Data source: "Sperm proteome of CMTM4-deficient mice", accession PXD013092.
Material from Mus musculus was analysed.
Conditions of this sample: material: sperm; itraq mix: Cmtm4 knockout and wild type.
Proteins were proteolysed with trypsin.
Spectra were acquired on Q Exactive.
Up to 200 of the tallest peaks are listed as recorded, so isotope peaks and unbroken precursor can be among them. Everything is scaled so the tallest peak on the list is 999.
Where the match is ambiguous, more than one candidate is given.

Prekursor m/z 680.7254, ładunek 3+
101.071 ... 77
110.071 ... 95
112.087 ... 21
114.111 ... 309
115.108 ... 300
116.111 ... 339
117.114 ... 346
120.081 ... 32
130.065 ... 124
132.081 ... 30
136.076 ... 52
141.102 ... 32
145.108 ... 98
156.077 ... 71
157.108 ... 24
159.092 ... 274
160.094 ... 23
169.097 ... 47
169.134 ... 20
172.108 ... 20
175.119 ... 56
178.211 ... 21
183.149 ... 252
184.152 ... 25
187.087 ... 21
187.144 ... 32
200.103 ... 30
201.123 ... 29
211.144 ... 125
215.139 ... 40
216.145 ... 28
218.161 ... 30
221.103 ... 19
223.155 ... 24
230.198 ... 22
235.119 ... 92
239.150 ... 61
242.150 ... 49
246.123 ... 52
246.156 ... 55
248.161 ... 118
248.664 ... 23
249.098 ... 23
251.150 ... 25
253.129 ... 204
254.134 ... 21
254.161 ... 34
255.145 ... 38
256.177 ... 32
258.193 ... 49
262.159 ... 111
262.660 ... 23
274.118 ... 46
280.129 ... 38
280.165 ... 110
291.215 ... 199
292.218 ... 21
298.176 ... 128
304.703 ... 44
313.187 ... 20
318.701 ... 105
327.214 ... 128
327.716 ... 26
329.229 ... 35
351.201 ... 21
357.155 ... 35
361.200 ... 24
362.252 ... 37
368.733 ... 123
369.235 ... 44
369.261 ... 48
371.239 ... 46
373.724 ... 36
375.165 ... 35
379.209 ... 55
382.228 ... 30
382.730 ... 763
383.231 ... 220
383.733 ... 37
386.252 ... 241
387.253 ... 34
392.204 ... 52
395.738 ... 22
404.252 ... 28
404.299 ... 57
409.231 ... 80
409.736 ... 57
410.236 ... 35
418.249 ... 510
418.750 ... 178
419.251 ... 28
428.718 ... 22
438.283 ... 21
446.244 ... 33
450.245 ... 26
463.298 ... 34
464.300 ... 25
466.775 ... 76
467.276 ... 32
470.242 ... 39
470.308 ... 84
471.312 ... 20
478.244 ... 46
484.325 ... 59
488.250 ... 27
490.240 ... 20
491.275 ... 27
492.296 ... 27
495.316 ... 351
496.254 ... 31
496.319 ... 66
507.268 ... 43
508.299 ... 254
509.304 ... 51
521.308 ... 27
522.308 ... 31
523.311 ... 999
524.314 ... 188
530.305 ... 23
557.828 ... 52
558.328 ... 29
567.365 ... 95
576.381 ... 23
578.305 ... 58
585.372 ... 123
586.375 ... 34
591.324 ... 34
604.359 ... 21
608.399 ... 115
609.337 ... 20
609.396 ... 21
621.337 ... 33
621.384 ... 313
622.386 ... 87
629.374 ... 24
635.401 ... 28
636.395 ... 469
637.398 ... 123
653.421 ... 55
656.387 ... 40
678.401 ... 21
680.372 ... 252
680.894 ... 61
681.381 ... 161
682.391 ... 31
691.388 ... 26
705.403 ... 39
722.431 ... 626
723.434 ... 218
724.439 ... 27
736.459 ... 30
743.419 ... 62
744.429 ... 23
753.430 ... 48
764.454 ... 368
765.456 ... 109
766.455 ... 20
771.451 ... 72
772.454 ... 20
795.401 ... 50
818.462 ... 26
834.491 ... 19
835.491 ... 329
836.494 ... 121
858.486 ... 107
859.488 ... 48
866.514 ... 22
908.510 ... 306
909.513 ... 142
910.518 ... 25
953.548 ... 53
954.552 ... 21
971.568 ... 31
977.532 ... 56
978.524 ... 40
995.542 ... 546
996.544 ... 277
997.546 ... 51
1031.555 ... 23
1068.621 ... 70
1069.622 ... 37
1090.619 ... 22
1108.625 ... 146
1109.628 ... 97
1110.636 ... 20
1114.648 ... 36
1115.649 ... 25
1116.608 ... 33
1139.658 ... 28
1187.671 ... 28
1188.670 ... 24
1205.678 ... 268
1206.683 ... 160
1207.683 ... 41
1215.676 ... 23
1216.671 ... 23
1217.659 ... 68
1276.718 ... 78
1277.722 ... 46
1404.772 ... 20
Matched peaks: y1 +H (156.077), y2 +P (253.129), y3 +R (409.231), y4 +V (508.299), y5 +L (621.384), y6 +T (722.431), y7 +W (908.510), y8 +S (995.542), y9 +L (1108.625), y10 +P (1205.678), y11 +A (1276.718), y12 +Q (1404.772), b1 +[iTRAQ4plex]-L (258.193), b2 +Q (386.252), b3 +H (523.311), b3 2+ (262.159), b4 +I (636.395), b4 2+ (318.701), b5 +Q (764.454), b5 2+ (382.730), b6 +A (835.491), b6 2+ (418.249), b7 2+ +P (466.775), y2-H2O (235.119), y3-NH3 (392.204), y4-NH3 (491.275), y5-NH3 (604.359), y6-NH3 (705.403), y7-NH3 2+ (446.244), y8-H2O (977.532), y9-H2O (1090.619), y10-H2O (1187.671), b5-H2O 2+ (373.724), b6-NH3 (818.462), b9-H2O (1114.648), b9-H2O 2+ (557.828), a1 (230.198), a3 (495.316), a4 (608.399), a5 (736.459), internal-AP-CO (141.102), internal-AP (169.097), internal-QA-CO (172.108), internal-PL-CO (183.149), internal-TL-CO (187.144), internal-QA (200.103), internal-LS (201.123), internal-PL (211.144), internal-TL (215.139), internal-HI-CO (223.155), internal-IQ (242.150), internal-SW-CO (246.123), internal-HI (251.150), internal-RP (254.161), internal-VR (256.177), internal-SW (274.118), internal-PLS-H2O (280.165), internal-PLS (298.176), internal-IQA (313.187), internal-SWT-H2O (357.155), internal-LVR (369.261), internal-SWT (375.165), internal-QHI (379.209), internal-HIQA (450.245), internal-TLVR (470.308), internal-LSWT (488.250), internal-QHIQ (507.268), Imm-Q (101.071), Imm-H (110.071), Imm-R-NH3 (112.087), Imm-W (159.092), tag ion (145.108), reporter (114.111), reporter (115.108), reporter (116.111), reporter (117.114), Imm-W isotope (160.094), internal-PL-CO isotope (184.152), y2 isotope (254.134), b3 2+ isotope (262.660), b5 2+ isotope (383.231), b5 2+ 2nd isotope (383.733), b2 isotope (387.253), y3 isotope (410.236), b6 2+ isotope (418.750), b6 2+ 2nd isotope (419.251), b7 2+ isotope (467.276), internal-TLVR isotope (471.312), a3 isotope (496.319), y4 isotope (509.304), b3 isotope (524.314), b9-H2O 2+ isotope (558.328), y5 isotope (622.386), b4 isotope (637.398), y6 isotope (723.434), y6 2nd isotope (724.439), b5 isotope (765.456), b5 2nd isotope (766.455), b6 isotope (836.494), y7 isotope (909.513), y7 2nd isotope (910.518), y8 isotope (996.544), y8 2nd isotope (997.546), y9 isotope (1109.628), y9 2nd isotope (1110.636), b9-H2O isotope (1115.649), y10-H2O isotope (1188.670), y10 isotope (1206.683), y10 2nd isotope (1207.683), y11 isotope (1277.722)
Leading candidate: [iTRAQ4plex]-LQHIQAPLSWTLVRPH
Estimated confidence: 99%
Mods: an iTRAQ 4-plex tag on the N-terminus; Elemental formula: C92[13C]3H150N27[15N]O22; Monoisotopic mass: 2039.1550 Da; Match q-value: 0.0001; Protein match: Methyltransferase like 7A1 (Tmt1a, Q8C6B0); Protein positions: 222-237; Species: Mus musculus; Termini: one end was not made by the enzyme; Order taken from the database: none